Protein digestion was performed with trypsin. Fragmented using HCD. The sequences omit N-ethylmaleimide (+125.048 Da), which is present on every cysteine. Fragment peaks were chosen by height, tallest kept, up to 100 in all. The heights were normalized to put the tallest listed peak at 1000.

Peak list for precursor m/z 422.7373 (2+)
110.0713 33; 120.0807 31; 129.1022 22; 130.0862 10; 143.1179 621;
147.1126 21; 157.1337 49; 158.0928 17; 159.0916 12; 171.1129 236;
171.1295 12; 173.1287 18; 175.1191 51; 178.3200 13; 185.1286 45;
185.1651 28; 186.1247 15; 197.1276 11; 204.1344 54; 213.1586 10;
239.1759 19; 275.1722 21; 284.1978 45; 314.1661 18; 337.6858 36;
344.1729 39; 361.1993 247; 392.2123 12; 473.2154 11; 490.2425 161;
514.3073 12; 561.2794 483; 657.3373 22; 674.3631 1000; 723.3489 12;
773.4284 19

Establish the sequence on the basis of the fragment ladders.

The precursor at m/z 422.7373 with charge 2+ has a neutral mass of 843.460 Da.

From the C-terminus, the y series, with water plus one proton (19.018) as its origin:
y1 175.1191: +156.1013 = R
y2 361.1993: +186.0802 = W
y3 490.2425: +129.0432 = E
y4 561.2794: +71.0369 = A
y5 674.3631: +113.0837 = L/I
y6 773.4284: +99.0653 = V
Gap from the last y ion to MH+: 71.04 = A

Stepping through the b ions from the N-terminus, beginning from a proton (1.007):
b2 171.1129: +170.1056 = possibly A + V, or G + L/I
b3 284.1978: +113.0849 = L/I

Spectrum assigned to AVLAEWR (calc. 843.460 Da). Telling L from I takes more than these masses.

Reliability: confident
What each peak is:
mz,ion
674.3631,y5
143.1179,a2
561.2794,y4
361.1993,y2
171.1129,b2
490.2425,y3
175.1191,y1
157.1337,internal-LA-CO
284.1978,b3
185.1286,internal-LA
344.1729,y2-NH3
337.6858,y5++
185.1651,internal-VL-CO
657.3373,y5-NH3
773.4284,y6
158.0928,y1-NH3
159.0916,imm(W)
473.2154,y3-NH3
213.1586,internal-VL